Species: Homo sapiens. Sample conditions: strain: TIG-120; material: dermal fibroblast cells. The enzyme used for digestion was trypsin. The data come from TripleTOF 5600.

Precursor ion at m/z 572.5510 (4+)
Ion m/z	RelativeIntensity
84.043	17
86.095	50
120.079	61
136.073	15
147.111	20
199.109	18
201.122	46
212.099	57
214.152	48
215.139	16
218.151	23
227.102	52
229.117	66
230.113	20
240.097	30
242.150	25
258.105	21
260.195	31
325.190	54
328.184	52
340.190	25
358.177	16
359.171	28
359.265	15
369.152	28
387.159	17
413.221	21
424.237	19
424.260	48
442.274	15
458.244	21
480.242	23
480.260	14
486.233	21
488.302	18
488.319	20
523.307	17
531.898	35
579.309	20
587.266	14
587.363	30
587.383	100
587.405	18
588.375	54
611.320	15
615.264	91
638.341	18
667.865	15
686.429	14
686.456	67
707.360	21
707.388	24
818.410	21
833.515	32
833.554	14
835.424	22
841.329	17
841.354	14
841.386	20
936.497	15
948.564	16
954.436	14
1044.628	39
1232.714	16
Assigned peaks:
| m/z | ion |
|---|---|
| 84.043 | E-H2O immonium |
| 86.095 | L/I immonium |
| 120.079 | F immonium |
| 147.111 | y1+ |
| 201.122 | a2+ |
| 229.117 | b2+ |
| 260.195 | y2+ |
| 328.184 | int VVE |
| 359.171 | int PNF |
| 359.265 | y3+ |
| 488.302 | y4+ |
| 587.266 | a5+ |
| 587.383 | y5+ |
| 615.264 | b5+ |
| 686.456 | y6+ |
| 833.515 | y7+ |
| 841.354 | b7+ |
| 954.436 | b8+ |
| 1044.628 | y9+ |
First choice: VEEQEPELTSTPNFVVEVIK, probability 0.99
Modified residues: none | Chemical formula: C102H163N23O36 | Monoisotopic mass: 2286.1631 Da | Precursor mass error: +5.1 ppm | Bond coverage: 12 of 19 | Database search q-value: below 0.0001 | Protein match: Complement component 1 Q subcomponent-binding protein, mitochondrial (C1QBP, Q07021) | Location: 155-174 | Precursor neutral mass: 2286.175 Da | Residues the ladder does not order: V1-E2, E3-E5, P6-E7, T9-T11, P12-N13